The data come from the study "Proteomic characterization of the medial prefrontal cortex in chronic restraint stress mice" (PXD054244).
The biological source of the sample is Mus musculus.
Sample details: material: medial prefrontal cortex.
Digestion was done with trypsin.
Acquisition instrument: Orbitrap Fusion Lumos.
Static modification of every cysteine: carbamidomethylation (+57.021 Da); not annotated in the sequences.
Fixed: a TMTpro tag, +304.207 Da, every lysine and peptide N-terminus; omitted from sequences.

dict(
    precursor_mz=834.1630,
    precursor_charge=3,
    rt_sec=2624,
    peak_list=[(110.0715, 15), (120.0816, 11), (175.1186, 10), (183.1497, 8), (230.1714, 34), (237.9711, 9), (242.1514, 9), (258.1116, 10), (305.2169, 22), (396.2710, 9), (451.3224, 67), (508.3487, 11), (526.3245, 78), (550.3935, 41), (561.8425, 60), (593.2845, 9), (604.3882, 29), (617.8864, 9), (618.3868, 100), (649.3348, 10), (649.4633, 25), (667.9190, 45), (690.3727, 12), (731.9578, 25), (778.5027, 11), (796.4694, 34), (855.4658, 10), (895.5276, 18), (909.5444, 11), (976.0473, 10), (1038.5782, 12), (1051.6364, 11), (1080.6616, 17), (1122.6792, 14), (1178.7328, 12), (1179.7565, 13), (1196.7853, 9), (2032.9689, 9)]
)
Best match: KAQDALVQEMEVVK (very strong, 99%)
Formula: C92[13C]21H193N21[15N]6O32S; Calculated mass: 2499.4552 Da; Precursor mass error: +4.8 ppm; Share of listed intensity explained: 69%; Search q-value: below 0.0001; Neutral mass: 2499.467 Da; Order not fixed by the main ion series: K1-D4
Identified fragments: 258.1116 (internal QE) | 305.2169 (intact tag) | 396.2710 (b2-NH3²⁺) | 451.3224 (y1) | 526.3245 (b4²⁺) | 550.3935 (y2) | 561.8425 (b5²⁺) | 618.3868 (b6²⁺) | 649.4633 (y3) | 667.9190 (b7²⁺) | 731.9578 (b8²⁺) | 778.5027 (y4) | 796.4694 (b9²⁺) | 909.5444 (y5) | 976.0473 (b12²⁺) | 1038.5782 (y6) | 1051.6364 (b4) | 1122.6792 (b5)